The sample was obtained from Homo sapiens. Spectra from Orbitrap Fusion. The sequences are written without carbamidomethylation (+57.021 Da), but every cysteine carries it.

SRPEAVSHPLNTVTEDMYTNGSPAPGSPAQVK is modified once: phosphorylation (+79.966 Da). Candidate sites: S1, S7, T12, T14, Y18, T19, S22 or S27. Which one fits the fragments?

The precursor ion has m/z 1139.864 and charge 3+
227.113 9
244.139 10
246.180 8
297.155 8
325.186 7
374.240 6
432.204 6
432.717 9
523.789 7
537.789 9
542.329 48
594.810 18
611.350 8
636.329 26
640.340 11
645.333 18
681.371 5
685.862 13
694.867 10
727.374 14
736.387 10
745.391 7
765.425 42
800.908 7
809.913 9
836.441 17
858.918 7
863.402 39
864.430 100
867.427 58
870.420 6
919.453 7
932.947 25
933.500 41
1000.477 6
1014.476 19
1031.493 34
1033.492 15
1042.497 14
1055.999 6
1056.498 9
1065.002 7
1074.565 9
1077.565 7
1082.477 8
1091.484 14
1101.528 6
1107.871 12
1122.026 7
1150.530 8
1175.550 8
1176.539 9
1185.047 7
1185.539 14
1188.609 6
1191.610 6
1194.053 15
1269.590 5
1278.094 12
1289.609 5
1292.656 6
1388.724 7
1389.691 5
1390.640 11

The modification resides on S27; written in full, SRPEAVSHPLNTVTEDMYTNGSPAPGS[+79.9663]PAQVK. The ion evidence from y8 at 863.402, y10 at 1031.493 and b22++ at 1194.053 matches a modified S27 and not a modification on S22. Compatible with y8 at 863.402, y10 at 1031.493 and b22++ at 1194.053: S27. Not compatible: T19. y8 at 863.402, b18++ at 1014.476 and y10 at 1031.493 will fit S27 but will not fit Y18.

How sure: 0.99
Fragment matches:
246.180	y2
374.240	y3
542.329	y5
863.402	y8
432.204	y8++
1031.493	y10
1175.550	y12
1390.640	y14
244.139	b2
640.340	b6
727.374	b7
864.430	b8
432.717	b8++
1074.565	b10
537.789	b10++
1188.609	b11
594.810	b11++
645.333	b12++
1388.724	b13
694.867	b13++
745.391	b14++
809.913	b15++
867.427	b16++
932.947	b17++
1014.476	b18++
1065.002	b19++
1122.026	b20++
1150.530	b21++
1194.053	b22++
1278.094	b24++
611.350	y6-H3PO4
765.425	y8-H3PO4
1077.565	y12-H3PO4
1191.610	y13-H3PO4
1292.656	y14-H3PO4
227.113	b2-NH3
636.329	b12-H2O++
685.862	b13-H2O++
736.387	b14-H2O++
800.908	b15-H2O++
858.918	b16-NH3++
1055.999	b19-H2O++
1056.498	b19-NH3++
1185.047	b22-H2O++
1185.539	b22-NH3++
1269.590	b24-NH3++
836.441	a8
297.155	int. PAQ
325.186	int. PLN
1176.539	y12 iso1